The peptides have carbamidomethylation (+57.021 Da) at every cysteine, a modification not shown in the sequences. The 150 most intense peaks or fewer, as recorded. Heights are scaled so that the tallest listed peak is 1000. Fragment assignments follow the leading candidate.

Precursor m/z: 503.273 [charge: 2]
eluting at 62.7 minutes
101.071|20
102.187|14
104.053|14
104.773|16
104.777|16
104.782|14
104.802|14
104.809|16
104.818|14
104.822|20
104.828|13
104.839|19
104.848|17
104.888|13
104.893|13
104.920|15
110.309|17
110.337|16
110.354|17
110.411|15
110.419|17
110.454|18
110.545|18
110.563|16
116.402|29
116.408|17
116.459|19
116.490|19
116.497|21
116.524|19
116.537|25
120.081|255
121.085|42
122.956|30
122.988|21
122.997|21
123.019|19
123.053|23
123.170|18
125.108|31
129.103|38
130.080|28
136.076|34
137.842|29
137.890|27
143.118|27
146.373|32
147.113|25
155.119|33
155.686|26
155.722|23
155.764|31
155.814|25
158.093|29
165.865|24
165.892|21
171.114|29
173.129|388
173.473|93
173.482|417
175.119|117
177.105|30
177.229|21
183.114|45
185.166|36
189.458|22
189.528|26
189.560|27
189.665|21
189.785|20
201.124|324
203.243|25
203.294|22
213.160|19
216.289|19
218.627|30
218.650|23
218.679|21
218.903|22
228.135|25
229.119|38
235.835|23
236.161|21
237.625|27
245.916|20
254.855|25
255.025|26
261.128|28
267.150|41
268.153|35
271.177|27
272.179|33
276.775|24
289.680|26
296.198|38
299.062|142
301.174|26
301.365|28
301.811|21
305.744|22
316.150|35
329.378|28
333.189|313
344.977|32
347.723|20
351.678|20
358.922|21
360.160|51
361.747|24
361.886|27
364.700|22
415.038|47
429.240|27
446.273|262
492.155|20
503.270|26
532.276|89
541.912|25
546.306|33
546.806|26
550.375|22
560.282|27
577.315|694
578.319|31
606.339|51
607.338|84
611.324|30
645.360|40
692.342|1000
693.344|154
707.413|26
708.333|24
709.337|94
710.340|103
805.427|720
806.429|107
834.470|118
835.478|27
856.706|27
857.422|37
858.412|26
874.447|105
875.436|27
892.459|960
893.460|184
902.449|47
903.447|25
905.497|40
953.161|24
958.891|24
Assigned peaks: [(104.053, "imm(M)"), (143.118, "internal-LG-CO"), (158.093, "y1-NH3"), (171.114, "internal-LG"), (173.129, "a2"), (175.119, "y1"), (183.114, "b2-H2O"), (201.124, "b2"), (229.119, "internal-LD"), (296.198, "b3-H2O"), (316.150, "internal-SLD"), (333.189, "y3"), (360.160, "internal-LDM"), (429.240, "b4"), (446.273, "y4"), (560.282, "b5"), (577.315, "y5"), (578.319, "y5+i"), (692.342, "y6"), (693.344, "y6+i"), (805.427, "y7"), (806.429, "y7+i"), (874.447, "y8-H2O"), (875.436, "y8-NH3"), (892.459, "y8"), (893.460, "y8+i")]
Peptide matches:
1. LSLDMLGTR [almost certain]
PTMs: none | Theoretical neutral mass: 1004.5325 Da | Share of listed intensity explained: 58% | Bond coverage: 7 of 8 | Protein match: Methyl-accepting chemotaxis protein (DVU_0608, Q72EH0) | Organism: Nitratidesulfovibrio vulgaris | Measured neutral mass: 1004.531 Da | Order not fixed by the main ion series: G7-T8

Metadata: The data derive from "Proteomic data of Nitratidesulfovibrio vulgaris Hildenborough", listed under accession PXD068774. Material from Nitratidesulfovibrio vulgaris str. Hildenborough was analysed. Sample conditions: strain: Hildenborough DSM 644; material: whole cell pellet; treatment: no sulfamethoxazole; dose: 0 µM; medium: hydrogen, acetate, sulfate; time: day 31, late stationary phase; extract: tryptic digest of crude extract. Proteolysis was carried out with trypsin. Mass spectrometer Orbitrap Fusion, fragmentation HCD.